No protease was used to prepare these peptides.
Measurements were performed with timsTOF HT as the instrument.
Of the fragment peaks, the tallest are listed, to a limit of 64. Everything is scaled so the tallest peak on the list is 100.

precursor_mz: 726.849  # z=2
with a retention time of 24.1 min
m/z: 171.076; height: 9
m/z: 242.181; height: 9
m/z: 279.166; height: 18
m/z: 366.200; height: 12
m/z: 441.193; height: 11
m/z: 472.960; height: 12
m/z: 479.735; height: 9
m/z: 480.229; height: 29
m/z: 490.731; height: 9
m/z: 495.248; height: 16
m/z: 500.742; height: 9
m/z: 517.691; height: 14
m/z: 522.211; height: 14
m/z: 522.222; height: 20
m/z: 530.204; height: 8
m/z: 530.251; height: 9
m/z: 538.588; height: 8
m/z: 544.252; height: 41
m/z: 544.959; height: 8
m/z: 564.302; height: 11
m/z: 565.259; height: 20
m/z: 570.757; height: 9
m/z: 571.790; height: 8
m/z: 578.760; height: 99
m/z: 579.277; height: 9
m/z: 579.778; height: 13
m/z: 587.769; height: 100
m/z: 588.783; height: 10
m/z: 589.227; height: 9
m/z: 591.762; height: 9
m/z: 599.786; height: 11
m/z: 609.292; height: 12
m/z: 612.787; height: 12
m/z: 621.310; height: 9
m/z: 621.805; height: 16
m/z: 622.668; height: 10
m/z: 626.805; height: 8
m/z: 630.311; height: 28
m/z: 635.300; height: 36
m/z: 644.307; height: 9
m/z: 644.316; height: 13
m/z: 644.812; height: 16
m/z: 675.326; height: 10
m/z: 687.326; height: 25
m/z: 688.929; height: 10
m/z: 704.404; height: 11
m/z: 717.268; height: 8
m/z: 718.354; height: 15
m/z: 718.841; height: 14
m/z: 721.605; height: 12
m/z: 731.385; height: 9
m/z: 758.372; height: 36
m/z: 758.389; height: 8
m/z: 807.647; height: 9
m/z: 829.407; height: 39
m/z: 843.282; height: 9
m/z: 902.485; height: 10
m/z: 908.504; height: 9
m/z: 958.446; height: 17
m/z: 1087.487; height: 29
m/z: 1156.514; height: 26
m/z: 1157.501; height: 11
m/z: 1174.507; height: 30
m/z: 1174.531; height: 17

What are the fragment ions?
m/z 279.166: y2
m/z 366.200: y3
m/z 495.248: y4
m/z 687.326: b7
m/z 758.372: b8
m/z 829.407: b9
m/z 958.446: b10
m/z 479.735: b10 2+
m/z 1087.487: b11
m/z 544.252: b11 2+
m/z 1174.531: b12
m/z 587.769: b12 2+
m/z 644.307: b13 2+
m/z 1156.514: b12-H2O
m/z 1157.501: b12-NH3
m/z 578.760: b12-H2O 2+
m/z 635.300: b13-H2O 2+

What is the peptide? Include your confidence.
1. IKGGSDEAAEESLF: 99%

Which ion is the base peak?
The ion observed at m/z 587.769 is b12 2+. It represents the first 12 residues (IKGGSDEAAEES), charge 2+.

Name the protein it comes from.
Svs2 protein (Semg1, Q3B802), residues 51 to 64 (shared; other genes: 1).

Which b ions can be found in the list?
b7, b8, b9, b10, b11, b12 and b13.

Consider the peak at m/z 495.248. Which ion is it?
The ion observed at m/z 495.248 is y4. It represents the last 4 residues (ESLF), charge 1+.